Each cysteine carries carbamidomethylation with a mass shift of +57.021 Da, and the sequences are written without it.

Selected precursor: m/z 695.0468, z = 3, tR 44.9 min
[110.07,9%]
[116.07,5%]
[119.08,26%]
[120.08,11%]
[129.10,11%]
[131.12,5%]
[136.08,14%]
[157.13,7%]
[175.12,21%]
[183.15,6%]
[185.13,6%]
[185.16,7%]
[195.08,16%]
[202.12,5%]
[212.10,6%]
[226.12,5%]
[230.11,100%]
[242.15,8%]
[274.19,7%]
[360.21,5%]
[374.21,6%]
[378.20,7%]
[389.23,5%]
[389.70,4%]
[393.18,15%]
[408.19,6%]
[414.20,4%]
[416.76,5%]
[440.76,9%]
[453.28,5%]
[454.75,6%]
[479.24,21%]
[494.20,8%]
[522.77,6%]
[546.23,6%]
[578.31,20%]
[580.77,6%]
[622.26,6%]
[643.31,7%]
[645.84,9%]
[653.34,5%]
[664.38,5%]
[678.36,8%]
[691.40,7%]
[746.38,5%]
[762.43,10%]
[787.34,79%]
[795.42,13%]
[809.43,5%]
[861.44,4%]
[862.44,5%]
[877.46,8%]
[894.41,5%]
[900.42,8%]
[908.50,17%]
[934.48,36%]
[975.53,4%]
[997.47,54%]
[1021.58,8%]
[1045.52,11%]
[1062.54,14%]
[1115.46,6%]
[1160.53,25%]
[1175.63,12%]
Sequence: VPKQPNMILQGDAIVTSSGK - confident
PTMs: none
Matched intensity: 28%
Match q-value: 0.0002
Source protein: Lectin (LE1, P05046)
Order not fixed by the main ion series: V1-Q4, P5-N6, S17-K20
Peaks accounted for:
y4 378.20
y5 479.24
y6 578.31
y7 691.40
y8 762.43
y9 877.46
y10 934.48
y11 1062.54
y12 1175.63
b4 453.28
b6 664.38
b7 795.42
b8 908.50
b8^2 454.75
b9 1021.58
y1-H2O 129.10
y11-NH3 1045.52
y11-H2O^2 522.77
b7-NH3^2 389.70

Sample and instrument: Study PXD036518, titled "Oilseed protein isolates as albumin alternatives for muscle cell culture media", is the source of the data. The peptides come from proteins digested with trypsin. Instrument: Orbitrap Exploris 480; fragmentation: HCD.